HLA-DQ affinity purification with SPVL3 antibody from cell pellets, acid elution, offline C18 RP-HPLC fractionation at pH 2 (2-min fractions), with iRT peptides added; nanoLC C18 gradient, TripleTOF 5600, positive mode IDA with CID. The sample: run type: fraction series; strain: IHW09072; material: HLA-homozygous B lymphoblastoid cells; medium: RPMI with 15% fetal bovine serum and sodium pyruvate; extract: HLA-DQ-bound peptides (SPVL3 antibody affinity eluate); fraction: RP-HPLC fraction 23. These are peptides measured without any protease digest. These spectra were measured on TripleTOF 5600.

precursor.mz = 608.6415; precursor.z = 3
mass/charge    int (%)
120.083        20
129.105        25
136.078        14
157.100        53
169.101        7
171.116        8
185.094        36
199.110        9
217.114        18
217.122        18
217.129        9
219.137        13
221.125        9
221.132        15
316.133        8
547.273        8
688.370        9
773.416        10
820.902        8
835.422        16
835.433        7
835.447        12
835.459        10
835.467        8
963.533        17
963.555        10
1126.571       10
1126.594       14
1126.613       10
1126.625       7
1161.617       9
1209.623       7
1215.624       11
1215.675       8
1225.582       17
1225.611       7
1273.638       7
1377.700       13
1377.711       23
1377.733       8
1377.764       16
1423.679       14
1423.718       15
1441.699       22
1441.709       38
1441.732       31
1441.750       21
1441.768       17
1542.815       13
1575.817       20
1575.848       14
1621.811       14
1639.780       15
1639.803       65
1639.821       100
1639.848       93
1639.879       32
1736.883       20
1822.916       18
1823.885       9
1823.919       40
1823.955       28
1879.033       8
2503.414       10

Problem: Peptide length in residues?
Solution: It contains 16 residues.

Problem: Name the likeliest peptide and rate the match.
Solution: SPPTPAM(ox)YKFRPAFPT - 99%

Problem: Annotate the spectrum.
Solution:
120.083	F immonium
136.078	Y immonium
157.100	a2
185.094	b2
199.110	y2-18
217.122	y2
316.133	PAM(ox) internal
688.370	y6
835.447	y7
963.533	y8
1126.613	y9
1273.638	y10
1377.733	y12-64
1423.718	y12-18
1441.732	y12
1621.811	y14-18
1639.821	y14
1736.883	y15
1823.919	prec

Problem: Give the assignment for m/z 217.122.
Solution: m/z 217.122 is y2: the last 2 residues (PT), charge 1+.